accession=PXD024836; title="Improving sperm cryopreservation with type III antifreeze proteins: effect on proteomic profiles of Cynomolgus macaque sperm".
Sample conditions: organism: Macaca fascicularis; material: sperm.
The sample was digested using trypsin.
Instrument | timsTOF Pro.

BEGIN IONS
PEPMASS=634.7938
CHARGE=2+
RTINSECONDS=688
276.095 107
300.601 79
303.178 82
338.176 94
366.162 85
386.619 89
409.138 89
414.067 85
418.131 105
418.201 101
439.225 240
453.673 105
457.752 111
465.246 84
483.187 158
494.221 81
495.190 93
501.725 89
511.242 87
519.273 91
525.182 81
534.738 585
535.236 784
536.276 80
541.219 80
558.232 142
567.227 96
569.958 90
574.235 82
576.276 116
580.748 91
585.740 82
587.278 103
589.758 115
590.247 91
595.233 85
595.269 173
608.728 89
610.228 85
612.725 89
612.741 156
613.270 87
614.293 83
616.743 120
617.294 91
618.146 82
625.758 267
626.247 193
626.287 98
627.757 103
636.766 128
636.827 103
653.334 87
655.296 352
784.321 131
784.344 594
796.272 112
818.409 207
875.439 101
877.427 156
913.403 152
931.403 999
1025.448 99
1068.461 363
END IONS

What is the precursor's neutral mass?
Take the m/z, subtract 1.00728, multiply what remains by 2, and you get 1267.573 Da.

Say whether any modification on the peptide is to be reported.
No reportable modification.

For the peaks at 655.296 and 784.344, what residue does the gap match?
Gap: 129.048 | Match: glutamate (E) | Residue mass: 129.043

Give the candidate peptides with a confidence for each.
TVHFETDTYR (99%)

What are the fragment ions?
- b8+, 931.40
- y6+, 784.34
- y8++, 534.74
- y8+, 1068.46
- y5+, 655.30
- y3+, 439.23
- b8-H2O+, 913.40
- p-NH3++, 626.29
- b3+, 338.18
- b5+, 614.29

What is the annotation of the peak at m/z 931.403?
Assignment for m/z 931.403: b8+, i.e. the first 8 residues (TVHFETDT), charge 1+.

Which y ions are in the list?
y3, y5, y6 and y8.

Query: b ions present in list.
b3, b5 and b8.